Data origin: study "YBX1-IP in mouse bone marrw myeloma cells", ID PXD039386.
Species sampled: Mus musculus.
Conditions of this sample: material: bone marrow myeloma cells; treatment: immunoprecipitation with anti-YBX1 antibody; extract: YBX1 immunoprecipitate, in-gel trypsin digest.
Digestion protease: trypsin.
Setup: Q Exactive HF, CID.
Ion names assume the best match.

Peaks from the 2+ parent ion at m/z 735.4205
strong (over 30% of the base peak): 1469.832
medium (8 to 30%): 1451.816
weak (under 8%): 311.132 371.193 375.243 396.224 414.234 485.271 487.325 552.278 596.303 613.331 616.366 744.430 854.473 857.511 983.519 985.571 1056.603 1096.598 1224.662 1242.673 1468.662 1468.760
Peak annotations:
mz,ion
487.325,y4
616.366,y5 +E
744.430,y6 +Q
857.511,y7 +L
985.571,y8 +Q
1056.603,y9 +A
1242.673,y10 +E[Carbamidomethyl]
414.234,b3 +KVE[Carbamidomethyl]
485.271,b4 +A
613.331,b5 +Q
854.473,b7 +LQ
983.519,b8 +E
1096.598,b9 +L
1224.662,b10 +Q
396.224,b3-18
596.303,b5-17
1469.832,precursor
371.193,internal-LQE
First choice: KVE[Carbamidomethyl]AQLQELQVK
Conf.: 85%
Calculated mass: 1468.8249 Da | Mass error: +1.0 ppm | Explained intensity: 90% | Bond coverage: 9 of 11 | Protein's organism: Mus musculus | Observed mass: 1468.826 Da